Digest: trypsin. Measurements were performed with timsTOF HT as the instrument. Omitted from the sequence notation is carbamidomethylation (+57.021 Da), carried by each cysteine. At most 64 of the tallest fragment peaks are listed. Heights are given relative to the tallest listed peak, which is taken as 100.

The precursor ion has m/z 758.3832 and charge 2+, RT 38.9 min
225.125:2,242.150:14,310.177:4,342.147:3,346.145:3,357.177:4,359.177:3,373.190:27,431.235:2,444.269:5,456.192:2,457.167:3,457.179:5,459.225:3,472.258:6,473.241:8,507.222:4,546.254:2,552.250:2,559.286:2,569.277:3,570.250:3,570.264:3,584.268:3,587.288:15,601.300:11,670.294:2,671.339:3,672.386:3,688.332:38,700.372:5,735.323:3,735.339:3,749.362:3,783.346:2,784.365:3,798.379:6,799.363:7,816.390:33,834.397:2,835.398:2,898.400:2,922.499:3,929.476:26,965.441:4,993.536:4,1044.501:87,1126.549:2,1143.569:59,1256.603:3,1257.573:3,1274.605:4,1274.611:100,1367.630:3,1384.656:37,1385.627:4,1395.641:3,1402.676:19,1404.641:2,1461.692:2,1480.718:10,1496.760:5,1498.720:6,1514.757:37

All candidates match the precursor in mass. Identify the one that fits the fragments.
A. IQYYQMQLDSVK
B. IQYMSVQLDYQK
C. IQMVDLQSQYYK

C; IQMVDLQSQYYK.

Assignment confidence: 0.99
Annotated peaks: b2-NH3+ (225.125) | b2+ (242.150) | y2+ (310.177) | MVD internal (346.145) | DLQ internal (357.177) | QMV internal (359.177) | b3+ (373.190) | MVDL internal (459.225) | b4+ (472.258) | y3+ (473.241) | QSQY internal (507.222) | b5-H2O+ (569.277) | b5-NH3+ (570.264) | y4-NH3+ (584.268) | b5+ (587.288) | y4+ (601.300) | y5+ (688.332) | b6+ (700.372) | y6-H2O+ (798.379) | y6-NH3+ (799.363) | y6+ (816.390) | y7+ (929.476) | y8+ (1044.501) | y9-NH3+ (1126.549) | y9+ (1143.569) | y10-H2O+ (1256.603) | y10+ (1274.611) | y11-H2O+ (1384.656) | y11+ (1402.676)